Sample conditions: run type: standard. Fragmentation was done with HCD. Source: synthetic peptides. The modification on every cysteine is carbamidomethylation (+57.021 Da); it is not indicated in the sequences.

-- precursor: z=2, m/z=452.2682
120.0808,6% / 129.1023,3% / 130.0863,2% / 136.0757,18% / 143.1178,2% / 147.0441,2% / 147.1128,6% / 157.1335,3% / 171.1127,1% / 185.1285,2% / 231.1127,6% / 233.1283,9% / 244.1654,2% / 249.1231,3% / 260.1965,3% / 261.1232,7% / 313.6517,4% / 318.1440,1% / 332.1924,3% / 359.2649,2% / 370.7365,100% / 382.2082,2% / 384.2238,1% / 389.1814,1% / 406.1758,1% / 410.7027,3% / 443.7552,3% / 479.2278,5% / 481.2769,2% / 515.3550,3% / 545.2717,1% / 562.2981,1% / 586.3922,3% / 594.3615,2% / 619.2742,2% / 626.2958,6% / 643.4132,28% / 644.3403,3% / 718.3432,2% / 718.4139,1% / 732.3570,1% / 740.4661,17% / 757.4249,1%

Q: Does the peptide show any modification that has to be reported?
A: No modification to report.

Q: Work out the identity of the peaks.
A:
* 370.7365 = y8(2+)
* 643.4132 = y7
* 136.0757 = imm Y
* 740.4661 = y8
* 233.1283 = a2
* 261.1232 = b2
* 147.1128 = y1
* 129.1023 = y1-H2O
* 515.3550 = y5
* 443.7552 = precursor-NH3(2+)
* 260.1965 = y2
* 586.3922 = y6
* 644.3403 = b7
* 481.2769 = PGAGVV internal
* 130.0863 = y1-NH3
* 382.2082 = PGAGV internal
* 359.2649 = y3
* 757.4249 = b8
* 389.1814 = b4
* 545.2717 = b6
* 318.1440 = b3

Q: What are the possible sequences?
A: YPGAGVVIK
Probability correct: 99%
Competing matches: none

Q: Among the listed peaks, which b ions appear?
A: b2, b3, b4, b6, b7 and b8.